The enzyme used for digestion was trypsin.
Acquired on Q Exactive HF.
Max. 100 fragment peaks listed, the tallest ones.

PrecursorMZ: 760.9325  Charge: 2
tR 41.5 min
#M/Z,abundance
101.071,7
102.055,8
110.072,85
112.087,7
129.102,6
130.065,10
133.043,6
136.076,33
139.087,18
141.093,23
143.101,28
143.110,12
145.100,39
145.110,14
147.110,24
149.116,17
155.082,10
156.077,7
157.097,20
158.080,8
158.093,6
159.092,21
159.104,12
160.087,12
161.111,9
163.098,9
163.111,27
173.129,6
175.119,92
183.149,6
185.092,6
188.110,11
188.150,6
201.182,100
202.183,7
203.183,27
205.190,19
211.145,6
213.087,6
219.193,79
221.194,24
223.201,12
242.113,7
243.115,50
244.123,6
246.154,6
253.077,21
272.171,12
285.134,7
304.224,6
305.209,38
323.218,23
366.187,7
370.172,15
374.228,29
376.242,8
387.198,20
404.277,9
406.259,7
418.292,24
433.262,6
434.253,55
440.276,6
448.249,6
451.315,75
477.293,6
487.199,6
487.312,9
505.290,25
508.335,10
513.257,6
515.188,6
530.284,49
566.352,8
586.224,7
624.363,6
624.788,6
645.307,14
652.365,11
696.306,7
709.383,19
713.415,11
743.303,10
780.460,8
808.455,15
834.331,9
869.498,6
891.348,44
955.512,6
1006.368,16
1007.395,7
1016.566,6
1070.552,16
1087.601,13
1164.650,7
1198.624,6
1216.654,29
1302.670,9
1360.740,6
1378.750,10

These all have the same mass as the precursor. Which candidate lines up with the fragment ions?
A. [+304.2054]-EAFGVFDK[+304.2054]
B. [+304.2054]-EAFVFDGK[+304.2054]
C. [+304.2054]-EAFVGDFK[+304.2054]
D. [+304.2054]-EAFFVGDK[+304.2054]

[+304.2054]-EAFGVFDK[+304.2054], labeled A. Ion matches (b and y): 13 for A, 9 for B, 10 for C and 10 for D.

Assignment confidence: confident
Labelled peaks: y1 (451.315); y2 (566.352); y3 (713.415); y5 (869.498); y6 (1016.566); y7 (1087.601); b1 (434.253); b2 (505.290); b3 (652.365); b4 (709.383); b5 (808.455); b6 (955.512); b7 (1070.552); a1 (406.259); a2 (477.293); a3 (624.363); immonium E (102.055); whole tag (305.209)